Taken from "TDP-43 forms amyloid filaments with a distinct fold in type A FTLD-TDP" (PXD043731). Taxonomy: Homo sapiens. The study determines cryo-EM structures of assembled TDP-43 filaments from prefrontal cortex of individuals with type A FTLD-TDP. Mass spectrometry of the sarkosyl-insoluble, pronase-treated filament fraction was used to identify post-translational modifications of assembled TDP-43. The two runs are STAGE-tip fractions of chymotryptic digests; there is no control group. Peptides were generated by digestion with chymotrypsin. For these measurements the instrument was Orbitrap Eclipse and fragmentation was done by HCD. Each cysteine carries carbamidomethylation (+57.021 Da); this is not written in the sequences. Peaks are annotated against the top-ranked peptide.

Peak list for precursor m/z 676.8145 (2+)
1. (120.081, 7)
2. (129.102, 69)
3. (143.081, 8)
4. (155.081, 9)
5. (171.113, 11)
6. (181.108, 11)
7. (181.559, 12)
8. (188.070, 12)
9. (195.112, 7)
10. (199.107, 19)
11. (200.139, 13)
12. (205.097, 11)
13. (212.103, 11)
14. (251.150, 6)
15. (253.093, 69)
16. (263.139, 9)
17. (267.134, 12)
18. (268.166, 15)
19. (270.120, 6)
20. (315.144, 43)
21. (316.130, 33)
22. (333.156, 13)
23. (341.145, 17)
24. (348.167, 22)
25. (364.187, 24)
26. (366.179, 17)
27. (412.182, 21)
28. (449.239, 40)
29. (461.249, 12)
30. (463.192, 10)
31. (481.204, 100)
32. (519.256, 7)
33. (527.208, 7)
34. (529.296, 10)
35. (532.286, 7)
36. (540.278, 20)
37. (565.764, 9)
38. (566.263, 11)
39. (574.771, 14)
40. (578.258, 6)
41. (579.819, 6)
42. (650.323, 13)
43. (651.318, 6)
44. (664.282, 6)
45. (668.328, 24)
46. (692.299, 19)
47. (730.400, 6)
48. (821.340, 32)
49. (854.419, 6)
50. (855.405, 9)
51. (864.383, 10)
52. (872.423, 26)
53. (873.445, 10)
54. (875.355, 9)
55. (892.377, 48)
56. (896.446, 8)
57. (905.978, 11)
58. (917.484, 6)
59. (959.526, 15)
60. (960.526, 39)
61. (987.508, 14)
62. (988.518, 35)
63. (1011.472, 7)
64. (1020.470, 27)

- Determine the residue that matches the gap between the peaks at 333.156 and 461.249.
  For a gap of 128.093, the match is lysine (K), with residue mass 128.095.

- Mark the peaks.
  * 205.097 = y1
* 333.156 = y2
* 461.249 = y3
* 532.286 = y4
* 872.423 = y7
* 253.093 = b2
* 366.179 = b3
* 481.204 = b4
* 578.258 = b5
* 692.299 = b6
* 821.340 = b7
* 892.377 = b8
* 1020.470 = b9
* 574.771 = b10(2+)
* 315.144 = y2-18
* 316.130 = y2-17
* 854.419 = y7-18
* 855.405 = y7-17
* 348.167 = b3-18
* 463.192 = b4-18
* 875.355 = b8-17
* 565.764 = b10-18(2+)
* 566.263 = b10-17(2+)
* 864.383 = a8
* 200.139 = int(AK)
* 212.103 = int(PN)
* 341.145 = int(PNE)
* 412.182 = int(PNEA)
* 540.278 = int(PNEAK)

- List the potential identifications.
  * HDLDPNEAKQW (confidence 0.99)

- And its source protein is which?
  Heat shock 70 kDa protein 12A (HSPA12A, O43301), residues 123 to 133.

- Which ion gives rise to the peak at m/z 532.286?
  The peak at m/z 532.286 is the ion y4, which here means the last 4 residues (AKQW), charge 1+.

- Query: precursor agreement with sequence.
  Computed m/z 676.8151, giving -0.9 ppm error.